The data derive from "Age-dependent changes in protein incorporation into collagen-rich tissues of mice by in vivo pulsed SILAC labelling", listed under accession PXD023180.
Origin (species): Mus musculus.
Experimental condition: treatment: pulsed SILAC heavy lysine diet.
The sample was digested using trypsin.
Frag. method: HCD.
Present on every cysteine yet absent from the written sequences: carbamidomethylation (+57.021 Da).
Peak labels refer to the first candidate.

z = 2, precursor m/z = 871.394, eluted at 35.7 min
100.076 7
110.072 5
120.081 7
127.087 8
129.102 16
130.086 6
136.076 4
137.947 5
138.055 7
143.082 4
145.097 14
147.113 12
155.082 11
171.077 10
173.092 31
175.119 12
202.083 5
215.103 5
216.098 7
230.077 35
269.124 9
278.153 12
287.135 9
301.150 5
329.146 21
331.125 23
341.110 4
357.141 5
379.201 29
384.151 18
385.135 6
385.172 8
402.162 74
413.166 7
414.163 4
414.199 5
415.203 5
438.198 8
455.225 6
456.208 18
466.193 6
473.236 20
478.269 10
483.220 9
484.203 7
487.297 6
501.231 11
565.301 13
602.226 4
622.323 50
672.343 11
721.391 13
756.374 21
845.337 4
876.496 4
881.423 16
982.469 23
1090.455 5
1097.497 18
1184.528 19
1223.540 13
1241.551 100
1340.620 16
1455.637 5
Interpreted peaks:
m/z 147.113: y1+
m/z 278.153: y2+
m/z 379.201: y3+
m/z 478.269: y4+
m/z 565.301: y5+
m/z 622.323: y6+
m/z 721.391: y7+
m/z 881.423: y8+
m/z 982.469: y9+
m/z 1097.497: y10+
m/z 1184.528: y11+
m/z 1241.551: y12+
m/z 1340.620: y13+
m/z 1455.637: y14+
m/z 173.092: b2+
m/z 287.135: b3+
m/z 402.162: b4+
m/z 501.231: b5+
m/z 129.102: y1-H2O+
m/z 130.086: y1-NH3+
m/z 1223.540: y12-H2O+
m/z 155.082: b2-H2O+
m/z 269.124: b3-H2O+
m/z 384.151: b4-H2O+
m/z 385.135: b4-NH3+
m/z 483.220: b5-H2O+
m/z 484.203: b5-NH3+
m/z 145.097: a2+
m/z 473.236: a5+
m/z 202.083: internal ND-CO
m/z 215.103: internal DV
m/z 216.098: internal TN
m/z 230.077: internal ND
m/z 329.146: internal NDV
m/z 331.125: internal TND
Sequences that fit:
1) ATNDVGSDTCVGSVTMK (very strong, 99%)
Modified residues: only the fixed ones
Chemical formula: C68H116N20O29S2
Calculated mass: 1740.7659 Da
Matched intensity: 77%
Bonds covered: 15 of 16
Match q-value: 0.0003
Protein's organism: Mus musculus
Neutral mass: 1740.773 Da
Stretches of unproven order: A1-T2